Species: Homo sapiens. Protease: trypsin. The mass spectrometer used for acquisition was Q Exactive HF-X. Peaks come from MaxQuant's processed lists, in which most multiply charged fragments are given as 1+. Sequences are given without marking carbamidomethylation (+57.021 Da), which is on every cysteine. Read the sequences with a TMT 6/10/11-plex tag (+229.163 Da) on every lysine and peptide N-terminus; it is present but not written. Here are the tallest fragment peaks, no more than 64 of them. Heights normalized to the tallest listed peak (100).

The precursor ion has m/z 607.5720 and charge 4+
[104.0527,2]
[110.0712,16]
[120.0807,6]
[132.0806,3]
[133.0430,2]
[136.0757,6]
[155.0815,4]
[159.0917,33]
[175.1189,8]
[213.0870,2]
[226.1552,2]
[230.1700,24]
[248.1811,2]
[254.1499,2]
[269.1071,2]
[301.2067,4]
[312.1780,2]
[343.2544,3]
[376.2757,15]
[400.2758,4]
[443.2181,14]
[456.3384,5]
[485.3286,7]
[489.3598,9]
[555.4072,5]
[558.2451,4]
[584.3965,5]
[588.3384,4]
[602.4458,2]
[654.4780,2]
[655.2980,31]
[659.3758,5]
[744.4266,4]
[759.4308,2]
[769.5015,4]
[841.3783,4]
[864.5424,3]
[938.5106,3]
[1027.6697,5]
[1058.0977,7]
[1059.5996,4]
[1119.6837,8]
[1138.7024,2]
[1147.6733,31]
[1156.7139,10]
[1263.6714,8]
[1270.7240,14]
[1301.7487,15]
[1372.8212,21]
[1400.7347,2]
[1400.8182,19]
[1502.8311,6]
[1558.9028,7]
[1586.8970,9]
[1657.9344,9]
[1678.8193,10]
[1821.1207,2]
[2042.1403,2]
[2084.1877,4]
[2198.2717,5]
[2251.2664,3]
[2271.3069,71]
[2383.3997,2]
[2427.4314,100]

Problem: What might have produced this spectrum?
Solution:
- AVMGAMKPGVWWPDMHR (high)

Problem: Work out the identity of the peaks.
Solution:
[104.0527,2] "Imm-M"
[110.0712,16] "Imm-H"
[120.0807,6] "?"
[132.0806,3] "?"
[133.0430,2] "?"
[136.0757,6] "?"
[155.0815,4] "?"
[159.0917,33] "Imm-W"
[175.1189,8] "y1"
[213.0870,2] "?"
[226.1552,2] "?"
[230.1700,24] "cleaved tag"
[248.1811,2] "?"
[254.1499,2] "int PGV"
[269.1071,2] "?"
[301.2067,4] "b1"
[312.1780,2] "y2"
[343.2544,3] "?"
[376.2757,15] "?"
[400.2758,4] "b2"
[443.2181,14] "y3"
[456.3384,5] "?"
[485.3286,7] "?"
[489.3598,9] "?"
[555.4072,5] "?"
[558.2451,4] "y4"
[584.3965,5] "?"
[588.3384,4] "b4"
[602.4458,2] "?"
[654.4780,2] "?"
[655.2980,31] "y5"
[659.3758,5] "b5"
[744.4266,4] "?"
[759.4308,2] "?"
[769.5015,4] "?"
[841.3783,4] "y6"
[864.5424,3] "?"
[938.5106,3] "?"
[1027.6697,5] "?"
[1058.0977,7] "?"
[1059.5996,4] "?"
[1119.6837,8] "a7"
[1138.7024,2] "?"
[1147.6733,31] "b7"
[1156.7139,10] "?"
[1263.6714,8] "?"
[1270.7240,14] "?"
[1301.7487,15] "b9"
[1372.8212,21] "a10"
[1400.7347,2] "?"
[1400.8182,19] "b10"
[1502.8311,6] "?"
[1558.9028,7] "a11"
[1586.8970,9] "b11"
[1657.9344,9] "?"
[1678.8193,10] "?"
[1821.1207,2] "?"
[2042.1403,2] "?"
[2084.1877,4] "?"
[2198.2717,5] "?"
[2251.2664,3] "?"
[2271.3069,71] "?"
[2383.3997,2] "?"
[2427.4314,100] "?"

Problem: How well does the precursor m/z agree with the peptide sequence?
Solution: Using the theoretical m/z of 607.5718, one obtains an error of +0.4 ppm.

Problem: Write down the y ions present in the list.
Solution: y1, y2, y3, y4, y5 and y6.

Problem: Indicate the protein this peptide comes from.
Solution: Xaa-Pro dipeptidase (PEPD, P12955), residues 315 to 331.

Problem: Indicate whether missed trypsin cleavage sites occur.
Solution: None present.